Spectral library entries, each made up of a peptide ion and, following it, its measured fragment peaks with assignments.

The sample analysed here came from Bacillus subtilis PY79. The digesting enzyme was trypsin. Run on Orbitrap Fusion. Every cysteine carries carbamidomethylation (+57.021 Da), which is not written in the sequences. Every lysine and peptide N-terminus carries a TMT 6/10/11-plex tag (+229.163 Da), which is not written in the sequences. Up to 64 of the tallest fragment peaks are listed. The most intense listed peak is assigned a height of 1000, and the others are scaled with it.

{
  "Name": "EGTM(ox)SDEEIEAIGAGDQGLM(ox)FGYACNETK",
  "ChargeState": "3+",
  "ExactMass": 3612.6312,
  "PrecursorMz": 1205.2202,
  "msms": {"102.06": [49, "imm. E"], "136.08": [47, "imm. Y"], "176.16": 29, "178.24": 29, "186.09": [35, "int QG"], "188.16": 31, "230.17": [282, "cleaved tag"], "243.13": [55, "int EI"], "244.09": [52, "int DQ"], "245.08": [31, "int DE"], "259.09": [40, "int EE"], "259.27": 871, "295.11": [47, "int M(ox)F"], "301.11": [91, "int GDQ"], "330.24": 35, "331.22": [57, "a1"], "332.11": [28, "int SDE"], "352.13": [38, "int M(ox)FG"], "358.14": [27, "int GDQG"], "359.21": [103, "b1"], "376.28": [323, "y1"], "416.24": [27, "b2"], "429.18": 67, "477.32": [353, "y2"], "486.20": 40, "489.29": [34, "a3"], "517.28": [100, "b3"], "529.32": 27, "553.73": 47, "588.36": [37, "y3-H2O"], "600.32": [35, "b4-CH4SO"], "606.37": [168, "y3"], "646.31": [70, "b4-H2O"], "664.32": [162, "b4"], "687.35": [37, "b5-CH4SO"], "720.41": [218, "y4"], "751.35": [92, "b5"], "802.38": [275, "b6-CH4SO"], "807.41": 46, "848.36": [86, "b6-H2O"], "863.41": [43, "y5-NH3"], "866.38": [319, "b6"], "880.44": [419, "y5"], "903.43": 38, "931.42": [154, "y14-NH3^2"], "951.48": [486, "y6"], "977.41": [64, "b7-H2O"], "995.42": [290, "b7"], "1032.47": [120, "y17^2"], "1060.46": [396, "b8-CH4SO"], "1096.47": [65, "a8"], "1114.54": [172, "y7"], "1124.46": [1000, "b8"], "1145.55": 53, "1154.54": [59, "y8-NH3"], "1171.56": [360, "y8"], "1237.55": [169, "b9"], "1302.59": [315, "b10-CH4SO"], "1318.63": [172, "y9"], "1366.59": [173, "b10"], "1373.63": [210, "b11-CH4SO"], "1401.67": [113, "y10-CH4SO"], "1437.63": [151, "b11"], "1486.71": [51, "b12-CH4SO"]}
}
Confidence: confident

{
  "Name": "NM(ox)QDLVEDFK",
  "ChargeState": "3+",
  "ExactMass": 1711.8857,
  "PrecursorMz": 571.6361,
  "msms": {"102.06": [91, "imm. E"], "110.07": 133, "120.08": [103, "imm. F"], "136.08": 164, "175.12": 102, "176.16": 46, "197.13": 59, "201.12": 61, "215.14": 38, "229.12": 47, "230.17": [421, "cleaved tag"], "248.18": 107, "259.27": 1000, "274.19": 59, "298.14": 37, "312.16": 102, "328.11": 35, "329.87": 87, "344.21": [59, "b1"], "376.28": [603, "y1"], "400.57": 52, "413.20": 43, "433.30": 184, "441.20": 143, "447.31": 53, "458.28": 35, "473.33": 39, "475.35": 157, "491.25": [101, "b2"], "494.30": 149, "505.32": 72, "508.28": 46, "522.35": 41, "522.86": 61, "523.35": [238, "y2"], "546.38": 53, "548.97": 34, "565.93": 36, "588.43": 164, "600.34": 72, "619.31": [53, "b3"], "630.36": 36, "638.37": [152, "y3"], "645.34": 59, "648.31": 76, "653.31": 39, "664.87": 55, "670.34": [267, "b4-CH4SO"], "701.51": 37, "717.30": [64, "b4-NH3"], "734.34": [487, "b4"], "745.39": 60, "747.38": 51, "749.40": [48, "y4-H2O"], "758.43": 38, "767.42": [183, "y4"], "771.37": 52, "783.42": [75, "b5-CH4SO"], "819.43": [35, "a5"], "835.37": 75, "847.42": [172, "b5"], "866.48": [43, "y5"], "873.60": 45, "1651.79": 57}
}
Confidence: confident

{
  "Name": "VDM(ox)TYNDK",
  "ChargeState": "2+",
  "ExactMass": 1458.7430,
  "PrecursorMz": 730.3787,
  "msms": {"150.11": 22, "159.13": 10, "176.16": 48, "178.23": 25, "188.16": 37, "230.17": [371, "cleaved tag"], "259.27": 1000, "273.21": 12, "301.24": [142, "a1"], "315.26": 14, "329.24": [76, "b1"], "344.25": 10, "372.28": 18, "376.28": [217, "y1"], "398.26": 11, "416.27": [137, "a2"], "444.27": [197, "b2"], "447.31": 23, "491.30": [37, "y2"], "527.30": [37, "b3-CH4SO"], "545.31": 17, "574.34": 12, "600.36": 18, "605.35": [54, "y3"], "628.35": [39, "b4-CH4SO"], "676.37": 22, "722.87": 21, "725.07": 12, "737.40": 10, "763.42": 28, "768.41": [150, "y4"], "791.41": [25, "b5-CH4SO"], "852.43": [15, "y5-NH3"], "869.46": [41, "y5"], "872.47": 20, "877.43": 34, "905.46": [43, "b6-CH4SO"], "952.49": [96, "y6-CH4SO"], "1008.05": 16, "1020.48": [111, "b7-CH4SO"], "1038.50": 42, "1067.52": [88, "y7-CH4SO"], "1166.59": 37, "1193.61": 21, "1219.61": 13, "1220.61": 84, "1237.62": 307, "1301.62": 12, "1377.74": 36, "1395.75": 526, "2032.10": 42}
}
Confidence: confident

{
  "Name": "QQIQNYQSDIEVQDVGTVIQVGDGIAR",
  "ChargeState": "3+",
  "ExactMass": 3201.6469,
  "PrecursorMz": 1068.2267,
  "msms": {"101.07": [86, "imm. Q"], "110.07": 49, "136.08": [196, "imm. Y"], "158.09": [41, "y1-NH3"], "175.12": [245, "y1"], "176.16": 39, "178.23": 219, "181.06": 46, "183.11": [77, "int TV-H2O"], "201.12": [108, "int TV"], "211.11": 44, "226.08": 59, "228.13": [52, "int VQ"], "229.12": [47, "int DI"], "230.17": [330, "cleaved tag"], "240.13": 84, "242.15": [54, "int QI"], "243.13": [48, "int IE"], "244.09": [108, "int QD"], "246.16": [41, "y2"], "248.18": 49, "250.12": 52, "259.27": 1000, "292.13": [49, "int YQ"], "313.11": [60, "int QSD-H2O"], "326.13": 42, "331.13": [72, "int QSD"], "341.15": 53, "343.16": [100, "int VQD"], "355.16": 40, "358.23": [93, "b1"], "376.28": 156, "399.23": [42, "y4-NH3"], "416.26": [976, "y4"], "445.19": [44, "int SDIE"], "457.25": 70, "486.29": [410, "b2"], "513.28": [43, "y5-H2O"], "531.29": [116, "y5"], "571.38": [98, "a3"], "588.31": [268, "y6"], "599.37": [425, "b3"], "687.38": [93, "y7"], "727.43": [624, "b4"], "780.39": 39, "798.42": [82, "y8-NH3"], "815.44": [176, "y8"], "841.48": [527, "b5"], "928.52": [360, "y9"], "976.54": [87, "a6"], "1004.54": [520, "b6"], "1015.52": 107, "1027.60": 68, "1037.01": 63, "1128.64": [83, "y11"], "1132.60": [83, "b7"], "1185.66": [295, "y12"], "1220.62": 43, "1248.66": 52, "1285.73": 49, "1334.66": [241, "b9"], "1399.76": [54, "y14"], "1448.73": 72, "2054.99": 103}
}
Confidence: confident